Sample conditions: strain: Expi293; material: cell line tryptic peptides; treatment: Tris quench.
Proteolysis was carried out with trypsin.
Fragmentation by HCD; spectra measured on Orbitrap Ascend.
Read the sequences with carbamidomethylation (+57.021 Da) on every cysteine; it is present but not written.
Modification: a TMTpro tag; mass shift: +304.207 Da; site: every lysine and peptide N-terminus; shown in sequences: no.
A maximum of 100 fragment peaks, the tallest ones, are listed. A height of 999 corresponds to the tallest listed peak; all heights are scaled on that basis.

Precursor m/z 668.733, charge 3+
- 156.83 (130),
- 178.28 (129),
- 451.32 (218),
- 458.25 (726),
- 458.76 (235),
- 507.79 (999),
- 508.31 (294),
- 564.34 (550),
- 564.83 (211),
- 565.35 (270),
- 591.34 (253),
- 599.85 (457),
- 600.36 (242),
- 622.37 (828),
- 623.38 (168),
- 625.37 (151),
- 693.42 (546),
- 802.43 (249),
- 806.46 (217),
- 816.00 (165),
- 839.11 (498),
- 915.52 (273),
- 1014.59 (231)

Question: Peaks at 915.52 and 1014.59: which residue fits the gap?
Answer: Gap 99.07: valine (V), residue mass 99.07.

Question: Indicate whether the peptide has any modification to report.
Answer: No, none.

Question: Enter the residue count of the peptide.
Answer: 14 residues.

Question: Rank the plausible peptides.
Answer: QASPNIVIALAGNK
Chance of being right: 99%

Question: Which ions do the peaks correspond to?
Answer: y1 = 451.32, y2 = 565.35, y4 = 693.42, b3 = 591.34, b5 = 802.43, b6 = 915.52, b7 = 1014.59

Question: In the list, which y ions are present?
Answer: y1, y2 and y4.

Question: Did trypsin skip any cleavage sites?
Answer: None were missed.

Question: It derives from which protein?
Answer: Ras-related protein Rab-5C (RAB5C, P51148, Homo sapiens), residues 122 to 135 (shared; other genes: 1).

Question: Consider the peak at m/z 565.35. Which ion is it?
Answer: m/z 565.35 is y2: the last 2 residues (NK), charge 1+.